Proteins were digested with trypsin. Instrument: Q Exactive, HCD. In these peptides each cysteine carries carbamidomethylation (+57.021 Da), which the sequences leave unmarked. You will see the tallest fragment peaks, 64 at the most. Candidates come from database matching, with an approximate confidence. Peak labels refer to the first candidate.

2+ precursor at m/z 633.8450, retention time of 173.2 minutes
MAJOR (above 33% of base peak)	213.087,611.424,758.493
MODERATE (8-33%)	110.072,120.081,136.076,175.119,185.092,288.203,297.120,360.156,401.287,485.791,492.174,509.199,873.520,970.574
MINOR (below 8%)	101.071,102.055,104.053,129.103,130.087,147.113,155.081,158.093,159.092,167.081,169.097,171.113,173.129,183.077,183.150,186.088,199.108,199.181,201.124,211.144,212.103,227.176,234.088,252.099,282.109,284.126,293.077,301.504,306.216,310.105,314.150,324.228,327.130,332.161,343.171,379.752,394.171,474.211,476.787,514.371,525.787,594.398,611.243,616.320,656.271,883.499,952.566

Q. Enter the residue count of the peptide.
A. Residues: 11.

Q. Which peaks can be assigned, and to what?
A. y1 +R (175.12), y2 +I (288.20), y3 +L (401.29), y4 +I (514.37), y5 +P (611.42), y5++ (306.22), y6 +F (758.49), y6++ (379.75), y7 +D (873.52), y8 +P (970.57), y8++ (485.79), b2 +[Gln->pyro-Glu]-QA (183.08), b3 +N (297.12), b4 +P (394.17), b5 +D (509.20), b6 +F (656.27), y1-NH3 (158.09), y5-NH3 (594.40), y8-H2O (952.57), y8-H2O++ (476.79), b5-NH3 (492.17), a2 (155.08), int. PI-CO (183.15), int. PD-CO (185.09), int. AN (186.09), int. IL-CO (199.18), int. PI (211.14), int. NP (212.10), int. PD (213.09), int. IL (227.18), int. PIL (324.23), int. NPD (327.13), int. PDF (360.16), imm. Q (101.07), imm. F (120.08)

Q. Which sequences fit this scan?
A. [Gln->pyro-Glu]-QANPDFPILIR
How sure: very high, 99%
Alternatives: none

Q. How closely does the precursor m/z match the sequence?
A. We calculate m/z 633.8457, so the error is -1.1 ppm.

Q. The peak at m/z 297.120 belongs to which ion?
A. That's b3 at m/z 297.120, in other words the first 3 residues (QAN), charge 1+.

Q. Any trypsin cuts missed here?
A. No, none.

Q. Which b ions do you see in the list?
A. b2, b3, b4, b5 and b6.